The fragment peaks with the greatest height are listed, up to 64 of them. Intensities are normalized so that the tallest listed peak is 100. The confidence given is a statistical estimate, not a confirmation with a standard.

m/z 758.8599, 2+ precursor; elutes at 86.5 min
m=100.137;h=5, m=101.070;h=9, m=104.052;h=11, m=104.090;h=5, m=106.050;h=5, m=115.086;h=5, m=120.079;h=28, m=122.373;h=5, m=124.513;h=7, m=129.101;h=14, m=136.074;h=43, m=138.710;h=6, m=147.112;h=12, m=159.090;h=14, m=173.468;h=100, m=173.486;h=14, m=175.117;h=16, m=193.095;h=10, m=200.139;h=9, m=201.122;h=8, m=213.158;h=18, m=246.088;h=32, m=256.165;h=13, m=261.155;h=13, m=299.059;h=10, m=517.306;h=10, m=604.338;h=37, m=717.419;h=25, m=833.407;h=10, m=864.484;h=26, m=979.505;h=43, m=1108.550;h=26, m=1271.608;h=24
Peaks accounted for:
- 104.052: immonium M
- 120.079: immonium F
- 136.074: immonium Y
- 175.117: y_1
- 201.122: internal LS
- 246.088: b_2
- 517.306: y_5
- 604.338: y_6
- 717.419: y_7
- 864.484: y_8
- 979.505: y_9
- 1108.550: y_10
- 1271.608: y_11
Interpretation: MNYEDFLSGAITR
Conf.: confident
Theoretical neutral mass: 1515.7028 Da
Bonds covered: 8 of 12
Neutral mass: 1515.705 Da
Order not fixed by the main ion series: M1-N2, G9-T12

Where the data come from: The sample comes from Labeo rohita. Recorded for this sample: material: intestine tissue; treatment: vehicle (PBS injection); time: 48 hours post infection. Digestion was done with trypsin. The measurements used Orbitrap Fusion as the mass spectrometer and HCD for fragmentation.